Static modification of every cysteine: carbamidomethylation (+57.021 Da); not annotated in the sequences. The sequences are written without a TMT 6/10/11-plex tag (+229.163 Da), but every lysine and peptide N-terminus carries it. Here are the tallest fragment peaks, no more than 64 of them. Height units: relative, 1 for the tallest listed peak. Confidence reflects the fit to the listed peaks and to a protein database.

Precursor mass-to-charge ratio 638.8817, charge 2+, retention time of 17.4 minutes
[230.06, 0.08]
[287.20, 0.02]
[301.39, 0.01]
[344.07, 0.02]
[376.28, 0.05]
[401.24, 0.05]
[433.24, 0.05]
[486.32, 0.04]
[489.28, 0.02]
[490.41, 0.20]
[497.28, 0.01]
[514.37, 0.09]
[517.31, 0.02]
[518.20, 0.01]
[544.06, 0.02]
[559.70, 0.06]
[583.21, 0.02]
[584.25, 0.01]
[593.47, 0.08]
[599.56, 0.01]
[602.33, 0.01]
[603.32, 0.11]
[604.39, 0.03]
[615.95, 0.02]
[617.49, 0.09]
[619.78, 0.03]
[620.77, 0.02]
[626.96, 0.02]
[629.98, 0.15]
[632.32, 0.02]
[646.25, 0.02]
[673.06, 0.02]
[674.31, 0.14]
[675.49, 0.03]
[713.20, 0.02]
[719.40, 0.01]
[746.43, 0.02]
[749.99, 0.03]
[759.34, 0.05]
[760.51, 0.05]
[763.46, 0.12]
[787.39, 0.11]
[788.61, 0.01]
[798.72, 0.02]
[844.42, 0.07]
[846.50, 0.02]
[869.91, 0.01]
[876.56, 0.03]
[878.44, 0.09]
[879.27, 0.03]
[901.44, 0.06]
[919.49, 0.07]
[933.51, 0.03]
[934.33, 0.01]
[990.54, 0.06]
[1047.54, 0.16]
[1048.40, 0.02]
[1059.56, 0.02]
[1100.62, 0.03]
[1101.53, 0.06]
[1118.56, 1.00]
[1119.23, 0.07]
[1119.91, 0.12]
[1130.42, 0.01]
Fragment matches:
  376.28 y1
  401.24 b3
  433.24 y2
  486.32 a4
  490.41 y3
  514.37 b4
  603.32 y4
  604.39 y4 isotope
  629.98 prec-H2O(2+)
  646.25 a5
  674.31 b5
  675.49 b5 isotope
  759.34 a6
  763.46 y5
  787.39 b6
  844.42 b7
  876.56 y6
  901.44 b8
  933.51 y7
  934.33 y7 isotope
  990.54 y8
Interpretation: GGGLCLGGK [almost certain]
Mods: only the fixed ones
Theoretical neutral mass: 1275.7375 Da
Precursor mass error: +8.9 ppm
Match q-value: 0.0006
Source protein: Aconitate hydratase B (acnB, P36683)
Location: 269-277
Organism: Escherichia coli
Measured neutral mass: 1275.749 Da

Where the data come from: Taxonomy: Escherichia coli. The digestion used trypsin. Mass spectrometer Orbitrap Fusion, fragmentation CID. Expect fragment mass errors of up to 0.5 m/z.